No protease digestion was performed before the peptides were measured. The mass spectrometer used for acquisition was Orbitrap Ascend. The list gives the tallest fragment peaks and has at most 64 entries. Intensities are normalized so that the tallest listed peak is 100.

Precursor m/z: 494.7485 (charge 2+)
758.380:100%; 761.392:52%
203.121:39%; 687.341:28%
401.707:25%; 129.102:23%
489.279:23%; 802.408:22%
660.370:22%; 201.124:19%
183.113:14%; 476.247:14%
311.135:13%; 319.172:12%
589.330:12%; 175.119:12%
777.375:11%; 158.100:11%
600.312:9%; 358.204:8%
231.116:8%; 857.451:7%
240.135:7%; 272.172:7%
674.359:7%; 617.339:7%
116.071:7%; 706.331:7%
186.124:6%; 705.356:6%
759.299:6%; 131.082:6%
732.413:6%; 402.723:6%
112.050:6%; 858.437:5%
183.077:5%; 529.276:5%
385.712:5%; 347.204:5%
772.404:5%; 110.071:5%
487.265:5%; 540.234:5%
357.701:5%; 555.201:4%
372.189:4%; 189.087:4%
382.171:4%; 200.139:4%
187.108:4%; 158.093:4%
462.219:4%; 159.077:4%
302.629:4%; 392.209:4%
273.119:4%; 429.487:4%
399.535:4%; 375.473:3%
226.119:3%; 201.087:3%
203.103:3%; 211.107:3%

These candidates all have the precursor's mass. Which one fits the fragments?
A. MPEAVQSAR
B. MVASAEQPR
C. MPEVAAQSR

Pick B, MVASAEQPR.

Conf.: 99%
Peak identities: 158.093 [y1-NH3] | 175.119 [y1] | 203.121 [a2] | 231.116 [b2] | 272.172 [y2] | 529.276 [y4] | 600.312 [y5] | 687.341 [y6] | 758.380 [y7] | 857.451 [y8]